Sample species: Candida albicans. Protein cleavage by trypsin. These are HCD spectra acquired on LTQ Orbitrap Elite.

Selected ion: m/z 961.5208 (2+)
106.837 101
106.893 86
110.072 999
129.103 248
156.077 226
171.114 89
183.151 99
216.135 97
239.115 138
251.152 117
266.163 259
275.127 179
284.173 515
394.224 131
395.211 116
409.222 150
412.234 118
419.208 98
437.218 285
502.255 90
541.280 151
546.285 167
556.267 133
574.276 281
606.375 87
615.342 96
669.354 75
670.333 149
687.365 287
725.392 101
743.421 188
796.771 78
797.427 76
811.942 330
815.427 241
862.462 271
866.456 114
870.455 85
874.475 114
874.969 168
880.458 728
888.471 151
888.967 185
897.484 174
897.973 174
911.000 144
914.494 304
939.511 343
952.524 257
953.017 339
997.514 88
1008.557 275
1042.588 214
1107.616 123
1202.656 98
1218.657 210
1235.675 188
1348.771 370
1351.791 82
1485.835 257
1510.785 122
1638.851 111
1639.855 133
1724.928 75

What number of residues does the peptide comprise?
Peptide length = 16 residues.

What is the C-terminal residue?
K = lysine.

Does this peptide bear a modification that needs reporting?
No modifications to list.

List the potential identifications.
- TPTHHLQVKPIEEQHK - secure

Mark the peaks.
110.072 -> immonium H, 880.458 -> y7, 284.173 -> y2, 1348.771 -> y11, 953.017 -> precursor-NH3++, 811.942 -> y13++, 914.494 -> b8, 687.365 -> b6, 437.218 -> b4, 574.276 -> b5, 1008.557 -> y8, 862.462 -> y14++, 266.163 -> y2-H2O, 1485.835 -> y12, 952.524 -> precursor-H2O++, 129.103 -> y1-H2O, 815.427 -> b7, 1042.588 -> b9, 1218.657 -> y10-NH3, 743.421 -> y12++, 1235.675 -> y10, 888.967 -> b15++ iso1, 275.127 -> int. HH, 546.285 -> a5, 888.471 -> b15++, 541.280 -> y4, 409.222 -> a4, 670.333 -> y5, 911.000 -> y15++, 239.115 -> int. TH, 556.267 -> b5-H2O, 1639.855 -> b14 iso1, 394.224 -> y3-H2O, 1107.616 -> y9, 1510.785 -> b13, 412.234 -> y3, 251.152 -> int. HL, 395.211 -> y3-NH3, 1638.851 -> b14, 419.208 -> b4-H2O, 171.114 -> a2, 797.427 -> b7-H2O, 669.354 -> b6-H2O

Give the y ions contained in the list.
y2, y3, y4, y5, y7, y8, y9, y10, y11, y12, y13, y14 and y15.

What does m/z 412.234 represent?
That peak, m/z 412.234, is y3: the last 3 residues (QHK), charge 1+.

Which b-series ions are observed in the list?
b4, b5, b6, b7, b8, b9, b13, b14 and b15.

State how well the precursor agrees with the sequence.
We calculate m/z 961.5158, so the error is +5.2 ppm.